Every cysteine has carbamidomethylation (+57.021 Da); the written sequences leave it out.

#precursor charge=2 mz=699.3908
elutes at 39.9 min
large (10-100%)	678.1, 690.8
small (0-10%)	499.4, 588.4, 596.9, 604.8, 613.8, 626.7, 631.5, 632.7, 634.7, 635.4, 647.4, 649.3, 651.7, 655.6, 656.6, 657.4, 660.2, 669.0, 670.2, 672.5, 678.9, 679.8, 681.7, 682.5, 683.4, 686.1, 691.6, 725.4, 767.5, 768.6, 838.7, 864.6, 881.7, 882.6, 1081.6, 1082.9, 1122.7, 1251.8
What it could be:
#1 STQTVIHK(+43.01)ALEK - 35%
Precursor neutral mass: 1396.767 Da
Peaks accounted for:
690.8 prec-H2O^2
768.6 y6
881.7 y7
626.7 b11^2
1122.7 b10
882.6 y7 13C

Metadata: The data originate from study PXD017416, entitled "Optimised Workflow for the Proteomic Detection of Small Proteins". Derived from Bacillus subtilis subsp. subtilis str. 168. The sample: strain: 168 trp+; material: cells; extract: Lys-C digest; method: LTQ Orbitrap Elite, CID. Fragmentation mode: CID. Fragment m/z values are accurate only to about 0.5.